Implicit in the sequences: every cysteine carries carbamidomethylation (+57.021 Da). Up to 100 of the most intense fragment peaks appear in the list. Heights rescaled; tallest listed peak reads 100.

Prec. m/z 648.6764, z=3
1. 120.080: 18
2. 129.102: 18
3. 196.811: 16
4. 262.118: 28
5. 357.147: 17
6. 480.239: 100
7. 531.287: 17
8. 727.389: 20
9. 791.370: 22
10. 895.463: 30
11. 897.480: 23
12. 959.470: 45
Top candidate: FNVAVINVGAPAGGM(+15.99)NAAVR
Conf.: tentative, 60%
Next best: another sequence or form [tentative, 40%]
Precursor neutral mass: 1943.007 Da
Marked peaks:
480.239,y10++
959.470,y10
262.118,b2
897.480,b9-NH3
120.080,immonium F
531.287,b5

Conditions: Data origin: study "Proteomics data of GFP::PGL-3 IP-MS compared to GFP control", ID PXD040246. Species: Caenorhabditis elegans. Conditions of this sample: material: embryos; treatment: heat stress (26 °C); extract: GFP-Trap immunoprecipitation. The protease here was trypsin. Setup: Orbitrap Exploris 480, HCD.